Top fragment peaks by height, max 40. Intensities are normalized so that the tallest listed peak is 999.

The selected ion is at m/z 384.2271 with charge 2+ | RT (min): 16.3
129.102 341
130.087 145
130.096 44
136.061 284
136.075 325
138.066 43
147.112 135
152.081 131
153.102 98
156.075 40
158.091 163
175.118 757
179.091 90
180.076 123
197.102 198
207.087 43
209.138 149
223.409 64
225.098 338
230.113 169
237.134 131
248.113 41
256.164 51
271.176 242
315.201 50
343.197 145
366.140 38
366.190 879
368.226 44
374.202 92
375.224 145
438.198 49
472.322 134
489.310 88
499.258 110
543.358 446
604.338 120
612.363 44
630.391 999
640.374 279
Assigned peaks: 158.09 = y1-17; 175.12 = y1; 197.10 = a2; 207.09 = b2-18; 225.10 = b2; 230.11 = int. SAA; 256.16 = int. AAI; 271.18 = y2-17; 343.20 = int. SAAI; 375.22 = precursor-18(2+); 472.32 = y4; 543.36 = y5; 630.39 = y6
Candidate: HSAAILR 99%
PTMs: none
Monoisotopic mass: 766.4450 Da
Matched intensity: 49%
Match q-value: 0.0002
Protein's organism: Mus musculus

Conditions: The sample material stems from Mus musculus. Conditions of this sample: material: male germ cells; fraction: fraction 3. Digestion was done with trypsin. The mass spectrometer used was Q Exactive HF, with HCD as the fragmentation method.